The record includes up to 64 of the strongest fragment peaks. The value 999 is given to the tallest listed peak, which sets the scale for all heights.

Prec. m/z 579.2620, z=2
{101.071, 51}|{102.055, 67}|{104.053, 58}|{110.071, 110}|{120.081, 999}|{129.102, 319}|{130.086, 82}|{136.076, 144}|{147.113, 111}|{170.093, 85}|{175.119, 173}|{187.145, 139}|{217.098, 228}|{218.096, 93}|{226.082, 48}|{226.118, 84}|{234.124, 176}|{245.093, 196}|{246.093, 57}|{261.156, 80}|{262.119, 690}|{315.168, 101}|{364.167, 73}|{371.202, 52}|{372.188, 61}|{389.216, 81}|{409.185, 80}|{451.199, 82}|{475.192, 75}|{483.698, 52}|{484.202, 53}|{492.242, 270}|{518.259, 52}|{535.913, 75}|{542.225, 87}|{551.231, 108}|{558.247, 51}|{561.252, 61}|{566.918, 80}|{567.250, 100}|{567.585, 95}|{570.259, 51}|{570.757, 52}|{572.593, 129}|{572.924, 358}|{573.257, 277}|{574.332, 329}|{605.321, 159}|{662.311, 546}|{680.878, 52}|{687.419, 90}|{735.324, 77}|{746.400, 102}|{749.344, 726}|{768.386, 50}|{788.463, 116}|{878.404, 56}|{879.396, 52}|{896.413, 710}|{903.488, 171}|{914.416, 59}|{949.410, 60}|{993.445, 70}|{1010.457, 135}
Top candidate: FNFSGSEQNK
Match confidence: 90%
Modifications: none; Molecular formula: C50H72N14O18; Precursor error: -4.7 ppm; Bonds covered: 8 of 9; From protein: Energy-dependent translational throttle protein EttA (ettA, F0RAF7); Location: 440-449; Precursor neutral mass: 1156.509 Da; Order taken from the database: G5-S6
Identified fragments: 147.113 (y(1)+); 261.156 (y(2)+); 389.216 (y(3)+); 518.259 (y(4)+); 662.311 (y(6)+); 749.344 (y(7)+); 896.413 (y(8)+); 1010.457 (y(9)+); 262.119 (b(2)+); 409.185 (b(3)+); 129.102 (y(1)-H2O+); 130.086 (y(1)-NH3+); 371.202 (y(3)-H2O+); 372.188 (y(3)-NH3+); 878.404 (y(8)-H2O+); 245.093 (b(2)-NH3+); 234.124 (a(2)+); 570.259 (precursor-H2O++); 570.757 (precursor-NH3++); 101.071 (imm(Q)); 102.055 (imm(E)); 120.081 (imm(F))
Probable co-eluting peptide: NMMKETVDTLGNQKK/3 at m/z 579.63, with 246.093 (b(2)+); 574.332 (y(5)+); 687.419 (y(6)+); 788.463 (y(7)+); 903.488 (y(8)+); 949.410 (b(8)+)

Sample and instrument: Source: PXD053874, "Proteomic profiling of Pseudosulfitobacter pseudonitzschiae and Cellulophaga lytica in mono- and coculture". Species in the dataset: Cellulophaga lytica and Pseudosulfitobacter pseudonitzschiae. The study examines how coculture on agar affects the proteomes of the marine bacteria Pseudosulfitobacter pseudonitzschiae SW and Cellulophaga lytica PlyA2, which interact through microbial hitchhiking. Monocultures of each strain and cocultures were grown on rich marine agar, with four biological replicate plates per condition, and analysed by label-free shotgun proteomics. Conditions of this sample: material: cells from agar colonies; medium: RMAR agar (1.2% agar). The proteins had been digested by trypsin. The fragmentation method was HCD, and the measurements were made on Orbitrap Exploris 480.